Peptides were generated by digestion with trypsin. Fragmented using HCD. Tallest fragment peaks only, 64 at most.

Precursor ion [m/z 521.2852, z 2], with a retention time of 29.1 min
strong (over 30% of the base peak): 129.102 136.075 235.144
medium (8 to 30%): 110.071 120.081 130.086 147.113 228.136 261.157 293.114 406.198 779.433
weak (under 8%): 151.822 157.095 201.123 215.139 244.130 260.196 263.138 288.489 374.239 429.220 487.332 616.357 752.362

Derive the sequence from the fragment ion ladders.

Precursor (2+) at m/z 521.2852: neutral mass 1040.556 Da.

y series read C-terminus first; origin at water plus a proton (19.018):
y1 147.113: +128.095 = K
y2 261.157: +114.044 = N
y3 374.239: +113.082 = L/I
y4 487.332: +113.093 = L/I
y5 616.357: +129.025 = E
y6 779.433: +163.076 = Y
Between the last y ion and the whole peptide (MH+): 262.13 = possibly V + Y (order not shown)

These steps get as far as [gap 262.13]YELLNK, leaving the gaps open. Leu and Ile weigh the same, so both are written L.

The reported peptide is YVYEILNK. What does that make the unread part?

262.13 Da is YV, whose residues add up to 262.132.
The peptide's calculated mass is 1040.554 Da.

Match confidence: very high
Assignments:
129.102,y1-H2O+
130.086,y1-NH3+
136.075,imm(Y)
147.113,y1+
228.136,internal-LN
235.144,a2+
244.130,y2-NH3+
261.157,y2+
263.138,b2+
293.114,internal-YE
374.239,y3+
406.198,internal-YEI
487.332,y4+
616.357,y5+
779.433,y6+